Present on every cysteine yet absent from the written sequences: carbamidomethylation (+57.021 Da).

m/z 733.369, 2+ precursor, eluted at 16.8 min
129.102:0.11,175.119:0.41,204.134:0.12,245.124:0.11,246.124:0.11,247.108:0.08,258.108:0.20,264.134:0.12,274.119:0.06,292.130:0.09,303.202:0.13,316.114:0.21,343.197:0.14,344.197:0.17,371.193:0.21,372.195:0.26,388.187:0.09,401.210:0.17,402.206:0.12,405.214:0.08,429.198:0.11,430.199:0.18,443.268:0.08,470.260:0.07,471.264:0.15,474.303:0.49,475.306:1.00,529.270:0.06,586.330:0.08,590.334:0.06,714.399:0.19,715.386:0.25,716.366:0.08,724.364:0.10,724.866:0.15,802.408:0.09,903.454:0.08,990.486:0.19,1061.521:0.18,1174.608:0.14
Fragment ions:
y1 175.119
a2 264.134
b2-H2O 274.119
b2 292.130
b3-NH3 388.187
y3 401.210
b3 405.214
y5 586.330
y6 715.386
precursor-H2O^2 724.364
precursor-NH3^2 724.866
y7 802.408
y8 903.454
y9 990.486
y10 1061.521
y11 1174.608
Proposed peptide: QYLASTSEGKPER
Match confidence: 99%
Alternatives: none

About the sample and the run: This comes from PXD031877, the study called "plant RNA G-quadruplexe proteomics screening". The sample was taken from Arabidopsis thaliana. The sample: material: 7-day-old seedling lysate. Protease used: trypsin. Instrument used: Q Exactive HF-X.